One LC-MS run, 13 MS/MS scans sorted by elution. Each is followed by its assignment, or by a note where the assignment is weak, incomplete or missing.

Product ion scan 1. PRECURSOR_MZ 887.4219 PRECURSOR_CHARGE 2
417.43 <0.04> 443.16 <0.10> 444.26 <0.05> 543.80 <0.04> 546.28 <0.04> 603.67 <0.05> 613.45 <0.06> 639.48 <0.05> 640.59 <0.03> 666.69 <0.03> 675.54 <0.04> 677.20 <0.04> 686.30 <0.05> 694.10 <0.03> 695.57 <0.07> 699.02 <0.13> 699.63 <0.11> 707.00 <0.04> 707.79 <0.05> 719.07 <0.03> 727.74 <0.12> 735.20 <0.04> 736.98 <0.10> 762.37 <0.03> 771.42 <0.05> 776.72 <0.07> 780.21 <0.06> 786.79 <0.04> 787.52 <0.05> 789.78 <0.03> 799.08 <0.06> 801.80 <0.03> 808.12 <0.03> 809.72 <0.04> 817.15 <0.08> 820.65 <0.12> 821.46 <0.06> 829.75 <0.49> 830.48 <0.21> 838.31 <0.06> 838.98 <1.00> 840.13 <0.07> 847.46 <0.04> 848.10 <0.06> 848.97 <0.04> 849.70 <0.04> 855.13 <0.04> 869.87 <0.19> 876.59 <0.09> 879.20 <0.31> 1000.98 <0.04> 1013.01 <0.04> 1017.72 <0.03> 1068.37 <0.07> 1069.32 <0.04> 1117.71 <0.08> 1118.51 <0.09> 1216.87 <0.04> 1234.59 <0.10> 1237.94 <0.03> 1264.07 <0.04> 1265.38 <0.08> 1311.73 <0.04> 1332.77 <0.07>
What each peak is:
- 639.48: y6+
- 1118.51: y11-H3PO4+
- 443.16: y4+ or b3-H2O+
Sequence: (+229.16)-GSSPTHS(+79.97)ATPVHTSV, long shot, 25%; alternatively (+229.16)-GSSPTHSAT(+79.97)PVHTSV, long shot, 25%; alternatively (+229.16)-GSSPT(+79.97)HSATPVHTSV, long shot, 15%; alternatively (+229.16)-GSS(+79.97)PTHSATPVHTSV, long shot, 15%

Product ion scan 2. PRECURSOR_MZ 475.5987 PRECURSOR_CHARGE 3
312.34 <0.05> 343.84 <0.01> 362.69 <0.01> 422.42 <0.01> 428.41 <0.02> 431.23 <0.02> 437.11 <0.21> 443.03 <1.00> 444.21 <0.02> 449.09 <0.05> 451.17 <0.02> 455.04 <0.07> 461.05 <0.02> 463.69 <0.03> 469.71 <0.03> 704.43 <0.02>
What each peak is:
- 312.34: b4-H3PO4++
- 443.03: p-H3PO4+++
Sequence: (+229.16)-RAPS(+79.97)TTLTLR, toss-up, 55%

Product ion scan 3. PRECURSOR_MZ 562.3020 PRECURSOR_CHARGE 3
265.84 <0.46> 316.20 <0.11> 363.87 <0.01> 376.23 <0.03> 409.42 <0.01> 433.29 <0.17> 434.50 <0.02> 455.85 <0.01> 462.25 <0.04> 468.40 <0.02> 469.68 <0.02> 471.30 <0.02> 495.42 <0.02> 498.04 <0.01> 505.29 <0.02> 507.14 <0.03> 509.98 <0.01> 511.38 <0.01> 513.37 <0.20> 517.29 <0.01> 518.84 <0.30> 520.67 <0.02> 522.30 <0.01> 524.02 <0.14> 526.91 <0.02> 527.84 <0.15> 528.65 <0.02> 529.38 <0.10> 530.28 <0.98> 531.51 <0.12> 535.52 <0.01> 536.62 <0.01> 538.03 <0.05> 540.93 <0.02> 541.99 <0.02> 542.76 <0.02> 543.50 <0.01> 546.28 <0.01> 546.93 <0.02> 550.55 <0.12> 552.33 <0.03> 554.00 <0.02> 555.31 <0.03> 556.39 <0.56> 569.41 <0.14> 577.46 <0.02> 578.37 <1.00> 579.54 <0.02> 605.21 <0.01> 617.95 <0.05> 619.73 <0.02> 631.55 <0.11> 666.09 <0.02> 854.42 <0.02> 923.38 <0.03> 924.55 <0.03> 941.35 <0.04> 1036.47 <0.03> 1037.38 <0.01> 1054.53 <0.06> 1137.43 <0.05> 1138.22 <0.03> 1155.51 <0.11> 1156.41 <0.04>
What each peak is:
- 376.23: y1+ +K(+229.16)
- 433.29: y2+ +G
- 530.28: y3+ +P
- 265.84: y3++
- 631.55: y4+ +T
- 316.20: y4++
- 854.42: b5+
- 941.35: b6+ +S
- 1054.53: b7+ +L
- 527.84: b7++
- 1155.51: b8+ +T
- 578.37: b8++
- 513.37: y3-NH3+
- 923.38: b6-H2O+
- 462.25: b6-H2O++
- 1036.47: b7-H2O+
- 518.84: b7-H2O++
- 1137.43: b8-H2O+
- 529.38: b8-H3PO4++
- 569.41: b8-H2O++
- 617.95: b9-H2O++
- 556.39: p-H2O+++
- 1037.38: b7-H2O+ isotope
- 1156.41: b8+ isotope
Sequence: (+229.16)-TVS(+79.97)QESLTPGK(+229.16), toss-up, 45%; alternatively (+229.16)-TVSQES(+79.97)LTPGK(+229.16), toss-up, 40%; alternatively (+229.16)-T(+79.97)VSQESLTPGK(+229.16), long shot, 10%
Protein: Nexilin (Nexn, Q7TPW1)
Organism: Mus musculus

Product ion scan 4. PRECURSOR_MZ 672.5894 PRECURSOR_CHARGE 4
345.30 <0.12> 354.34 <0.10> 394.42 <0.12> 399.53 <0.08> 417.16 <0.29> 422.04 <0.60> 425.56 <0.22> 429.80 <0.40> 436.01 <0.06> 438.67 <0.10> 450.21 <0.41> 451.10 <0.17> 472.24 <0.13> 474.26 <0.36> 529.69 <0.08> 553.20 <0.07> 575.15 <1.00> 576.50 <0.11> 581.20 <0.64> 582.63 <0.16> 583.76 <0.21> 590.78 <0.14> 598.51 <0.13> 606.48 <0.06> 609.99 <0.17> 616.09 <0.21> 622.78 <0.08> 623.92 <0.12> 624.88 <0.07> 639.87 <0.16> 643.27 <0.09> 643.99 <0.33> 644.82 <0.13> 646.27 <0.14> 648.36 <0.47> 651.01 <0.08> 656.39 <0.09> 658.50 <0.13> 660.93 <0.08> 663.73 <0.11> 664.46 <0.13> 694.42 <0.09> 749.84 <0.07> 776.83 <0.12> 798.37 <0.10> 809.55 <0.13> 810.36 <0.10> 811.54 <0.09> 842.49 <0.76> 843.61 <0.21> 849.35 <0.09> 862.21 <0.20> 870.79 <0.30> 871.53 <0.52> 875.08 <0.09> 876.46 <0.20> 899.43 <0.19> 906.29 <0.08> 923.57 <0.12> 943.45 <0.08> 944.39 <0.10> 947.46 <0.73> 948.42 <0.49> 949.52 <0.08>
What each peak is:
- 417.16: y4+
- 646.27: y6+ +TQ
- 842.49: y8+ +PV
- 943.45: y9+ +T
- 870.79: y17++
- 876.46: b6+
- 947.46: b7+ +A
- 648.36: p-H3PO4++++
- 843.61: y8+ isotope
- 948.42: b7+ isotope
Sequence: (+229.16)-LPS(+79.97)PTAAPQQSASQATPVTQGQGR, very likely, 85%
Chemical formula: C107[13C]4H185N33[15N]O41P
Protein: Synapsin-1 (Syn1, O88935)
Organism: Mus musculus

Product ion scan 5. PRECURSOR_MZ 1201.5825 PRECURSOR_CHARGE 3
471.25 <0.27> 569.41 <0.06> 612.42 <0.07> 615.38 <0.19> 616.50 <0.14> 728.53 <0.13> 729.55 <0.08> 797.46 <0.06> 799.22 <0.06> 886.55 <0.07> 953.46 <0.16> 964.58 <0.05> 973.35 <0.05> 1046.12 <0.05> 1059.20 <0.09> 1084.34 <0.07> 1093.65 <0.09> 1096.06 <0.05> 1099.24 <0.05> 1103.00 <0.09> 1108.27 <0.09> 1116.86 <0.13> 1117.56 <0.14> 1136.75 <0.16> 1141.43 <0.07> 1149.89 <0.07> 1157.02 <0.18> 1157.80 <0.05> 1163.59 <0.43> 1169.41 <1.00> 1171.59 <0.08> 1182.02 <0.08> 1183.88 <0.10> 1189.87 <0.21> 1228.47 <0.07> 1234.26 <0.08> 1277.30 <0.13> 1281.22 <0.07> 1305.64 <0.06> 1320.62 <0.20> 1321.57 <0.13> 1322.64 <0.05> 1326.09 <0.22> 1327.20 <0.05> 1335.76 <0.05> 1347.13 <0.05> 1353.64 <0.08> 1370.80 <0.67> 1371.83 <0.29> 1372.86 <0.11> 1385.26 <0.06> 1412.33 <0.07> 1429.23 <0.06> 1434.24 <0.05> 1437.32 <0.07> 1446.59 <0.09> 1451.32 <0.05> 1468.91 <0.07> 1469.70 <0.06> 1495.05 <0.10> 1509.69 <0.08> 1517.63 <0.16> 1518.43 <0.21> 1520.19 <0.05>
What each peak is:
- 615.38: y4+
- 728.53: y5+ +L
- 886.55: y7+ +SA
- 1370.80: y12+
- 1183.88: y21++
- 1326.09: y24++ +GRA
- 1517.63: y28++
- 569.41: b3+ +(+229.16)-SAT(+79.97)
- 953.46: b7+
- 1495.05: b27++
- 1468.91: y28-H3PO4++
- 471.25: b3-H3PO4+
- 1320.62: b11-H3PO4+
- 1108.27: b19-H2O++
- 1429.23: b26-H2O++
- 1116.86: b20-H3PO4++ or b19++
- 1169.41: p-H3PO4+++
- 729.55: y5+ isotope
- 1321.57: b11-H3PO4+ isotope
- 1371.83: y12+ isotope
Sequence: (+229.16)-SAT(+79.97)PATDGRAT(+79.97)PATEESTVPATQSSALPAAK(+229.16), long shot, 35%; alternatively (+229.16)-SAT(+79.97)PATDGRATPATEES(+79.97)TVPATQSSALPAAK(+229.16), long shot, 15%; alternatively (+229.16)-SAT(+79.97)PATDGRATPATEEST(+79.97)VPATQSSALPAAK(+229.16), long shot, 10%; alternatively (+229.16)-S(+79.97)ATPATDGRAT(+79.97)PATEESTVPATQSSALPAAK(+229.16), long shot, 10%

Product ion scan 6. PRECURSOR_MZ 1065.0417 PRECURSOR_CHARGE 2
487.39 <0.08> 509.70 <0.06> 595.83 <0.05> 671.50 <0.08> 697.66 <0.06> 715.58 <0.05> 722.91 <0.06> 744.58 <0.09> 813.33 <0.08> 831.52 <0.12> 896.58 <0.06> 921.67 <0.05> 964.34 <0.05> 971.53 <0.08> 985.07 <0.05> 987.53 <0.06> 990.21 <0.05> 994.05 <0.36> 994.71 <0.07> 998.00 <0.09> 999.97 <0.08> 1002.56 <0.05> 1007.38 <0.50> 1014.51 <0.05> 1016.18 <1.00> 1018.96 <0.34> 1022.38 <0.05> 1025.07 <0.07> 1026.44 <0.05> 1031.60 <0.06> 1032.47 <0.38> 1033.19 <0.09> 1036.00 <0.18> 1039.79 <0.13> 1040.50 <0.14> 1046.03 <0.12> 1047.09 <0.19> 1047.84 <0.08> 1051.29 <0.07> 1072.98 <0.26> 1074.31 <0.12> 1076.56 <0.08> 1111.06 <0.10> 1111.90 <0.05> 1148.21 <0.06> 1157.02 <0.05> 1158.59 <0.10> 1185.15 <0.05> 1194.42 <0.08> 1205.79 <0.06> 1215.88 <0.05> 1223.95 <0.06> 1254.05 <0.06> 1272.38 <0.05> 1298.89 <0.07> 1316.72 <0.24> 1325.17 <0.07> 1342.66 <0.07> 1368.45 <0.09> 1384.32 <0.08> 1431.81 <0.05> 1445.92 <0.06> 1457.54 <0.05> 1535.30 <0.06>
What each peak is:
- 744.58: y5+
- 831.52: y6+ +S
- 1158.59: y9+ +PTE
- 1316.72: y11+ +TG
- 1431.81: y12+ +D
- 813.33: b5+
- 971.53: b7+ +TG
- 487.39: b3-H3PO4+
- 1040.50: a8+
- 1016.18: p-H3PO4++
Sequence: (+229.16)-S(+79.97)TSIDTGPTESPASLK(+229.16), toss-up, 45%; alternatively (+229.16)-STS(+79.97)IDTGPTESPASLK(+229.16), long shot, 30%; alternatively (+229.16)-ST(+79.97)SIDTGPTESPASLK(+229.16), long shot, 20%
Protein: Intersectin-1 (Itsn1, Q9Z0R4)
Organism: Mus musculus

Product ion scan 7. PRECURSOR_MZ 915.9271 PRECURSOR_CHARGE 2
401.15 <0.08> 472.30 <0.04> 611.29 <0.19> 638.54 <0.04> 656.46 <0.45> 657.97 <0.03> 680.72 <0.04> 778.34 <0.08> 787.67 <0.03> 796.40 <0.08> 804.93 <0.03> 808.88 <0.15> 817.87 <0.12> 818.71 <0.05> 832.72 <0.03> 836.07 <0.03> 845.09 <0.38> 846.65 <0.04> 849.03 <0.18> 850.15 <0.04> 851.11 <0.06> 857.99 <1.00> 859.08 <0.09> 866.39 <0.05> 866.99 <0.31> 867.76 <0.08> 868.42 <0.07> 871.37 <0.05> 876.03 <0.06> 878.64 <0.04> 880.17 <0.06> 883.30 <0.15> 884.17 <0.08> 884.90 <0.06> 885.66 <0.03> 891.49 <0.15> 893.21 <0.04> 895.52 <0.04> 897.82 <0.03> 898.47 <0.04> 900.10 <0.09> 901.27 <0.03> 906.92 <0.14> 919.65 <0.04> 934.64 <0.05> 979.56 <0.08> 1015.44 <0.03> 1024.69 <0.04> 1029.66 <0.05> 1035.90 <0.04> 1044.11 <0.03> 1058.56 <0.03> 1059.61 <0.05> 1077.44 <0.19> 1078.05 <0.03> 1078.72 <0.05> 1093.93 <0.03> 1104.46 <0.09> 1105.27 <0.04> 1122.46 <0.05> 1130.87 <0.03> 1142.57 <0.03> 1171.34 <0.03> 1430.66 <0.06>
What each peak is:
- 401.15: y3+ +PER
- 611.29: y5+ +PL
- 778.34: y6+ +S(+79.97)
- 1077.44: y9+ +PTT
- 472.30: b2+ +(+229.16)-LE
- 1430.66: b10+
- 979.56: y9-H3PO4+
- 656.46: b4-H3PO4+
- 1122.46: b8-H3PO4+
- 866.99: p-H3PO4++
- 906.92: p-H2O++
Sequence: (+229.16)-LETT(+79.97)PTTS(+79.97)PLPER, likely, 80%; alternatively (+229.16)-LET(+79.97)TPTTS(+79.97)PLPER, long shot, 10%
Protein: Leucine-rich repeat-containing protein 7 (Lrrc7, Q80TE7)
Organism: Mus musculus

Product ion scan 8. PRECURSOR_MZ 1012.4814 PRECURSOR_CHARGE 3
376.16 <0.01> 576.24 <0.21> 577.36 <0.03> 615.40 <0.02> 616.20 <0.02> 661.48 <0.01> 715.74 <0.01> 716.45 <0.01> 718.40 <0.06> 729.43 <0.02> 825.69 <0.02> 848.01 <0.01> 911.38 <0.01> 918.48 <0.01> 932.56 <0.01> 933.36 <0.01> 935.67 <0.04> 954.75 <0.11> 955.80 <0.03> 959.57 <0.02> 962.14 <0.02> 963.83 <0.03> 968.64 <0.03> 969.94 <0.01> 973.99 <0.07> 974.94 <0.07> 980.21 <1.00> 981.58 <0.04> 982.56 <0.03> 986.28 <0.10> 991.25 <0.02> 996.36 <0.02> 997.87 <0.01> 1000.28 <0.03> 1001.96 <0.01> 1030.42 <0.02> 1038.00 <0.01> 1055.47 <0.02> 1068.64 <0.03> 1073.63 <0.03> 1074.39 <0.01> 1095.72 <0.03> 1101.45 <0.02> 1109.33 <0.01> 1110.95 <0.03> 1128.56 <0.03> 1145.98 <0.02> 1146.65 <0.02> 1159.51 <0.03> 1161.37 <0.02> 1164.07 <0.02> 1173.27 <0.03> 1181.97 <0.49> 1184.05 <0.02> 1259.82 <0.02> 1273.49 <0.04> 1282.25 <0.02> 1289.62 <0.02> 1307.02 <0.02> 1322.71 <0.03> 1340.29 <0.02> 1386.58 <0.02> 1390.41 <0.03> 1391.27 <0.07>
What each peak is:
- 718.40: y5+
- 1073.63: y8+ +PEE
- 825.69: y13++
- 954.75: y15++ +EE
- 1068.64: y17++ +LD
- 1181.97: y19++ +PE
- 1128.56: b7+
- 1386.58: b9+ +EE
- 959.57: y7-NH3+
- 1273.49: y21-H3PO4++
- 576.24: b3-H3PO4+
- 981.58: b15-H3PO4++
- 1110.95: b17-H3PO4++
- 980.21: p-H3PO4+++
- 577.36: b3-H3PO4+ isotope
Sequence: (+229.16)-YNS(+79.97)PELDEEGYSIRPEEPGSTK(+229.16), near certain, 98%
Chemical formula: C123[13C]8H202N29[15N]2O49P
Protein: SH3-containing GRB2-like protein 3-interacting protein 1 (Sgip1, Q8VD37)
Organism: Mus musculus

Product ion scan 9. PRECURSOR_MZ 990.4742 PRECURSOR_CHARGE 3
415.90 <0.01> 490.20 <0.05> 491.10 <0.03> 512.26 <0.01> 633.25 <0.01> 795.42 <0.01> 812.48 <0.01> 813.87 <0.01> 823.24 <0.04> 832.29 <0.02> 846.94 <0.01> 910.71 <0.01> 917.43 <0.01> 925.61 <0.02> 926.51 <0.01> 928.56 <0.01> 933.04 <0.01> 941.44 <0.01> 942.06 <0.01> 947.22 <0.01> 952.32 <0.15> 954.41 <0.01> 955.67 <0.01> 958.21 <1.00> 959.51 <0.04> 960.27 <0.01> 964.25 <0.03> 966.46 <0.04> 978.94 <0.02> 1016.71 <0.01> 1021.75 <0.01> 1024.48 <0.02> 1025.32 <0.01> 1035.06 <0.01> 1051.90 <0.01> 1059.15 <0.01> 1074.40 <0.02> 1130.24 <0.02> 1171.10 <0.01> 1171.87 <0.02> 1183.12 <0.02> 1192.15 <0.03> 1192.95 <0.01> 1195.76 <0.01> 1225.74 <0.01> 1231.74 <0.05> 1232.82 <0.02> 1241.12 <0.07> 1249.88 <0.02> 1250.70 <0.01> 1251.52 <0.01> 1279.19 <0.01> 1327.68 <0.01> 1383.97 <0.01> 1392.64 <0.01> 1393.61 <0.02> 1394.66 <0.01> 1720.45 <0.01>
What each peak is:
- 490.20: y4+
- 1074.40: y20++
- 823.24: b6+
- 958.21: p-H3PO4+++
Sequence: (+229.16)-SSSC(+57.02)GDAELLGQATLPVGS(+79.97)PSRPMSR, likely, 65%; alternatively (+229.16)-SSSC(+57.02)GDAELLGQATLPVGSPS(+79.97)RPMSR, long shot, 15%; alternatively (+229.16)-SSSC(+57.02)GDAELLGQAT(+79.97)LPVGSPSRPMSR, long shot, 5%
Protein: Phospholipid transfer protein C2CD2L (C2cd2l, Q80X80)
Organism: Mus musculus

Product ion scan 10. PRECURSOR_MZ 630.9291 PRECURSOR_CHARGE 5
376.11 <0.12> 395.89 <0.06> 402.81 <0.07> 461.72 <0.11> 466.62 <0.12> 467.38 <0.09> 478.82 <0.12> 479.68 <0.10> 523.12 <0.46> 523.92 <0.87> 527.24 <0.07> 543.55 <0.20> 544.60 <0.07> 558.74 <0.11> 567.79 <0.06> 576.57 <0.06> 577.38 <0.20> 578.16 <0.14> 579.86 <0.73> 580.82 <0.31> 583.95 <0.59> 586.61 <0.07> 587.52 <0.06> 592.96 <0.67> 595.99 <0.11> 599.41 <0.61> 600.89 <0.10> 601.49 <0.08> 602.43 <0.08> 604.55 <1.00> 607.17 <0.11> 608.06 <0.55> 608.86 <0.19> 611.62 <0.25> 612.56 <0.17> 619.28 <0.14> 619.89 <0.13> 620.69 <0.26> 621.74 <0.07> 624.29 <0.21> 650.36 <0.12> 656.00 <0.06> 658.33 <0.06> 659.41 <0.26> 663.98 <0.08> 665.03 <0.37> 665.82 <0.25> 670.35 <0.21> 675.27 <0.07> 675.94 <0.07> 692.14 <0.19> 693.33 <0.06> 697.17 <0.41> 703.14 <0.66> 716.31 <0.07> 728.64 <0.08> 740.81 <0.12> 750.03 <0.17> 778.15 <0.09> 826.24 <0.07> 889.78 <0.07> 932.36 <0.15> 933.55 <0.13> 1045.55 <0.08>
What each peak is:
- 478.82: y6++
- 543.55: y7++ +E
- 592.96: y8++ +V
- 692.14: y10++ +PT
- 665.03: y16+++
- 703.14: y17+++ +L
- 675.27: b4+
- 932.36: b6+ +EQ
- 1045.55: b7+ +L
- 658.33: b4-NH3+
- 579.86: y14-H3PO4+++ or b8++
- 611.62: p-H3PO4^5
Sequence: (+229.16)-NMTVEQLLTGS(+79.97)PTSPTVEPEK(+229.16)PTR, toss-up, 45%; alternatively (+229.16)-NMTVEQLLT(+79.97)GSPTSPTVEPEK(+229.16)PTR, long shot, 20%; alternatively (+229.16)-NMTVEQLLTGSPTS(+79.97)PTVEPEK(+229.16)PTR, long shot, 20%
Protein: (E3-independent) E2 ubiquitin-conjugating enzyme UBE2O (Ube2o, Q6ZPJ3)
Organism: Mus musculus

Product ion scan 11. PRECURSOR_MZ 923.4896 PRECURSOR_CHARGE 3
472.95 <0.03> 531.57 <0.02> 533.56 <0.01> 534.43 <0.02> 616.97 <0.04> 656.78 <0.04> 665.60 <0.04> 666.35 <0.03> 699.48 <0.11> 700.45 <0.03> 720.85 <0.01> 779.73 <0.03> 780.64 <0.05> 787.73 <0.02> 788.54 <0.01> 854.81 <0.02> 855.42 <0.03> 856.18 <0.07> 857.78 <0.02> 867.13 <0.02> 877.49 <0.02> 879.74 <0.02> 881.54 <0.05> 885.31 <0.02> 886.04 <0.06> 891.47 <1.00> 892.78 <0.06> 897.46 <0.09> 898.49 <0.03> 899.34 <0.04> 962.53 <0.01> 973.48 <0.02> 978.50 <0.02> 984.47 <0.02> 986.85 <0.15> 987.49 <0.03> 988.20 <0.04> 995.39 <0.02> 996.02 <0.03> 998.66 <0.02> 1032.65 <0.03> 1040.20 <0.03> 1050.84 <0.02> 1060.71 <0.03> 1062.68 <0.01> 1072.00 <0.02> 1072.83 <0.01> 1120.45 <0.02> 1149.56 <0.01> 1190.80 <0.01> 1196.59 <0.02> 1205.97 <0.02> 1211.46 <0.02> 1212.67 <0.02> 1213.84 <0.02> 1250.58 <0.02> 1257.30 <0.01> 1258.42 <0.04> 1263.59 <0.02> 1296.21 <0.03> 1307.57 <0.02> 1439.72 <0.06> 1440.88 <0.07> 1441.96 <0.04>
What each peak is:
- 699.48: y6+
- 1060.71: y9+ +PPS(+79.97)
- 665.60: y11++ +LR
- 779.73: y13++ +LD
- 1439.72: b13+
- 986.85: b18-H3PO4++
- 700.45: y6+ isotope
Sequence: (+229.16)-GSVGPAPSLSELDLRPPS(+79.97)PINLSR, very likely, 85%
Chemical formula: C115[13C]4H200N32[15N]O40P
Protein: Proline-rich transmembrane protein 3 (Prrt3, Q6PE13)
Organism: Mus musculus

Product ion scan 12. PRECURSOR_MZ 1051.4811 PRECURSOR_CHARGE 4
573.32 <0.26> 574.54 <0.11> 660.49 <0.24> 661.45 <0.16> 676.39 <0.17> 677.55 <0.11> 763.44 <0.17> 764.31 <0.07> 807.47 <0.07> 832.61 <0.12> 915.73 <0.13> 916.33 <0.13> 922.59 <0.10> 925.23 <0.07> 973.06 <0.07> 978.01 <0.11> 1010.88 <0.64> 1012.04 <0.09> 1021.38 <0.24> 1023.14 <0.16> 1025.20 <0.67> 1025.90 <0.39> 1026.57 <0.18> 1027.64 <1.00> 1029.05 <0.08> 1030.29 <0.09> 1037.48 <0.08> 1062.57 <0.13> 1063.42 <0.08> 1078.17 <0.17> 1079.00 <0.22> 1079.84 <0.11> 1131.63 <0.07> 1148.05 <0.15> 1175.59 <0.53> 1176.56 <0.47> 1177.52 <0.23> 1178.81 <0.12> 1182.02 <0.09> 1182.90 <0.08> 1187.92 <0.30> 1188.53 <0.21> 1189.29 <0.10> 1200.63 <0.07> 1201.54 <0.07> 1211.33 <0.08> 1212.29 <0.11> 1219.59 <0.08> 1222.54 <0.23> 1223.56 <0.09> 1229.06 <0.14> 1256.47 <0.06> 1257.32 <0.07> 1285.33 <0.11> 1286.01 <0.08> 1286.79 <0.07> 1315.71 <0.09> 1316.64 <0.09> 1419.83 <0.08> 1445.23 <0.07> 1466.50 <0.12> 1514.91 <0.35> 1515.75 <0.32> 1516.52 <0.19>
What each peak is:
- 573.32: y5+
- 660.49: y6+ +S
- 807.47: y7+ +F
- 922.59: y8+ +D
- 1037.48: y9+ +D
- 1200.63: y10+ +Y
- 1315.71: y11+ +D
- 1078.17: y18++
- 1256.47: y22++
- 1285.33: y23++ +G
- 1466.50: y26++ +FSQ
- 978.01: y26+++
- 1514.91: y27++ +P
- 676.39: b4+
- 763.44: b5+ +S
- 1062.57: b8+ +PSD
- 1175.59: b9+ +I
- 1419.83: b11+ +PF
- 1025.20: b18++
- 1187.92: b21++ +PDL
- 1029.05: y18-H3PO4++
- 764.31: b5+ isotope
- 1063.42: b8+ isotope
- 1176.56: b9+ isotope
- 1316.64: y11+ isotope
Sequence: (+229.16)-EFGISPSDIPFSQGGGSRPDLS(+79.97)PSYDYDDFSPSITR, toss-up, 60%; alternatively (+229.16)-EFGISPSDIPFSQGGGSRPDLSPSY(+79.97)DYDDFSPSITR, long shot, 15%; alternatively (+229.16)-EFGISPSDIPFSQGGGSRPDLSPS(+79.97)YDYDDFSPSITR, long shot, 15%
Protein: Isoform 1 of Kinesin-like protein KIF2A (Kif2a, P28740-1)
Organism: Mus musculus

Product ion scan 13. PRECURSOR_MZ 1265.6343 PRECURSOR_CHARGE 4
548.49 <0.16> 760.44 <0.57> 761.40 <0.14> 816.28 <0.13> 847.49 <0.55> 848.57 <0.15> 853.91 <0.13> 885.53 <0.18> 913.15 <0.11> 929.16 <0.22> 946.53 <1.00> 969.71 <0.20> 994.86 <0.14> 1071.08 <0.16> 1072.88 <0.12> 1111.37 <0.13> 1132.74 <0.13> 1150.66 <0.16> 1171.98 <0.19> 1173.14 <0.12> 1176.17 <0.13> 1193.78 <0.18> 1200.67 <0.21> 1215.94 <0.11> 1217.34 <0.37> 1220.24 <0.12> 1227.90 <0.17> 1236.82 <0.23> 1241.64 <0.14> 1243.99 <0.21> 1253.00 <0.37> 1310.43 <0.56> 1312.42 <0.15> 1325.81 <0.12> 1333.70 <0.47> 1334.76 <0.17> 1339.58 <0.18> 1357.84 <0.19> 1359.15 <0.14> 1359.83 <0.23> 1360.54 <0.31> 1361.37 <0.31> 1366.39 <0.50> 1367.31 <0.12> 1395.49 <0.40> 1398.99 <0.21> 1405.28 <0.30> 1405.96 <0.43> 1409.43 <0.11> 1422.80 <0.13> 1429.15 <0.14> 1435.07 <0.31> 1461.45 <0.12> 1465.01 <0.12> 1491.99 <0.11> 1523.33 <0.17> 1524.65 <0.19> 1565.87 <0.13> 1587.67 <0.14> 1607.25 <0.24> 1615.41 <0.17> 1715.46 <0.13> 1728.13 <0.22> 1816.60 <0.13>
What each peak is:
- 548.49: y3+ +TAK(+229.16)
- 760.44: y5+ +PD
- 847.49: y6+ +S
- 946.53: y7+ +V
- 1132.74: y9+ +SV
- 1409.43: y24++
- 885.53: b6+
- 913.15: b12++
- 969.71: b13++ +L
- 1395.49: b21-H3PO4++
- 1243.99: y21++ or b18++
- 1565.87: b24-H3PO4++ or b10-NH3+
- 761.40: y5+ isotope
- 848.57: y6+ isotope
Sequence: (+229.16)-TQEPAEPQK(+229.16)DELLGFTDQSFS(+79.97)PEDAESLSVLSVVSPDTAK(+229.16), toss-up, 55%; alternatively (+229.16)-TQEPAEPQK(+229.16)DELLGFTDQS(+79.97)FSPEDAESLSVLSVVSPDTAK(+229.16), long shot, 10%; alternatively (+229.16)-TQEPAEPQK(+229.16)DELLGFTDQSFSPEDAESLS(+79.97)VLSVVSPDTAK(+229.16), long shot, 10%; alternatively (+229.16)-TQEPAEPQK(+229.16)DELLGFTDQSFSPEDAES(+79.97)LSVLSVVSPDTAK(+229.16), long shot, 5%

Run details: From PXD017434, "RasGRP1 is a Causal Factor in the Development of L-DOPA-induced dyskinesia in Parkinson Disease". Species sampled: Mus musculus. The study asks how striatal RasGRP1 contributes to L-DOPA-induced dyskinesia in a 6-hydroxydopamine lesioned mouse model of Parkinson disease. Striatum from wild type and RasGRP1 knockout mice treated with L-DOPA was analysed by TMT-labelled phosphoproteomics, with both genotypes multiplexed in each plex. Striatum lysed in RIPA, acetone precipitated, reduced/alkylated, trypsin digested, TMT labelled and pooled; phosphopeptides enriched with Fe-NTA; nanoLC on PepMap C18 (240 min gradient), Orbitrap Fusion SPS-MS3. Sample details: material: striatum; treatment: L-DOPA; extract: phosphopeptide enrichment (Fe-NTA). The enzyme used for digestion was trypsin. Measured on Orbitrap Fusion (CID). Fragment m/z values are accurate only to about 0.5.